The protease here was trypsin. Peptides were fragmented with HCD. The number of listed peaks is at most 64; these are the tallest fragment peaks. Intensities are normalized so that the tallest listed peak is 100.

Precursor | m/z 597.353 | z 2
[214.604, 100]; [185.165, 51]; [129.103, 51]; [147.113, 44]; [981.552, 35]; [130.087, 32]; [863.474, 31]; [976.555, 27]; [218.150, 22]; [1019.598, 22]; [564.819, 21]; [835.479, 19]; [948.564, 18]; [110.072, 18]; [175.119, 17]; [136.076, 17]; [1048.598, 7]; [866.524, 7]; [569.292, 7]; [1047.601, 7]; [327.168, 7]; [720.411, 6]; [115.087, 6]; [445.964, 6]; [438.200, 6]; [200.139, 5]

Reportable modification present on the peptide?
No, none.

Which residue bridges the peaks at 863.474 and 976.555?
Spacing 113.081 -> leucine or isoleucine (L/I), residue mass 113.084.

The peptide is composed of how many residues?
The peptide has 11 residues.

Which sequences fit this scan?
LVDNRPPALAK
Confidence: secure, 99%

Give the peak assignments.
  129.103 y(1)-H2O
  130.087 y(1)-NH3
  147.113 y(1)
  185.165 a(2)
  200.139 y(2)-H2O
  218.150 y(2)
  835.479 a(8)
  863.474 b(8)
  866.524 y(8)
  948.564 a(9)
  976.555 b(9)
  981.552 y(9)
  1019.598 a(10)
  1047.601 b(10)
  1048.598 b(10) iso1

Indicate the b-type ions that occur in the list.
b8, b9 and b10.

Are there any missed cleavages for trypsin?
None.